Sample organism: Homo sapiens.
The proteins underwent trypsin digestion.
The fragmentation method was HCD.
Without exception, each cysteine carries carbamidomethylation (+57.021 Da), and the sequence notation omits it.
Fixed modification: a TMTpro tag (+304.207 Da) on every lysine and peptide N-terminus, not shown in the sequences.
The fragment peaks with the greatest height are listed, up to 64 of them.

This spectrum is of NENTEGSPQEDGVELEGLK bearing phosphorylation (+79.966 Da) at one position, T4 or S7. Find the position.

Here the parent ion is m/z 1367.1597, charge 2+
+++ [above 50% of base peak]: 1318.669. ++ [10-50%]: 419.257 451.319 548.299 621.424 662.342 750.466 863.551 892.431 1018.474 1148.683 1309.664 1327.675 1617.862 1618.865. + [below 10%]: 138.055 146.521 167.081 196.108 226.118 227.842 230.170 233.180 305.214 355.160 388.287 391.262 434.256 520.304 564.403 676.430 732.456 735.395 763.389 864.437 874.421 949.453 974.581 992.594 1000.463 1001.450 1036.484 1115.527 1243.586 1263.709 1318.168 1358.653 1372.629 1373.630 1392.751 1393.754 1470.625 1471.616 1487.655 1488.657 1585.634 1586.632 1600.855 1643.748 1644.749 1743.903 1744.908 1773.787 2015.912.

The modification must be on S7, not on T4, to fit b4 at 763.389, b5 at 892.431 and b6 at 949.453. NENTEGS(ph)PQEDGVELEGLK, modified at S7.

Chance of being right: 99%
Labelled peaks:
451.319 → y1
564.403 → y2
621.424 → y3
750.466 → y4
863.551 → y5
992.594 → y6
1148.683 → y8
1263.709 → y9
1392.751 → y10
1617.862 → y12
1036.484 → y16 2+
419.257 → b1
548.299 → b2
662.342 → b3
763.389 → b4
892.431 → b5
949.453 → b6
1585.634 → b11
732.456 → y4-H2O
974.581 → y6-H2O
1743.903 → y14-H3PO4
874.421 → b5-H2O
1018.474 → b7-H3PO4
1115.527 → b8-H3PO4
1243.586 → b9-H3PO4
1372.629 → b10-H3PO4
1487.655 → b11-H3PO4
1643.748 → b13-H3PO4
391.262 → a1
520.304 → a2
735.395 → a4
864.437 → a5
1318.168 → precursor-H3PO4 2+
1358.653 → precursor-NH3 2+
226.118 → PQ internal
355.160 → PQE internal
305.214 → whole tag
1373.630 → b10-H3PO4 M+1
1393.754 → y10 M+1
1488.657 → b11-H3PO4 M+1
1586.632 → b11 M+1
1618.865 → y12 M+1
1644.749 → b13-H3PO4 M+1
1744.908 → y14-H3PO4 M+1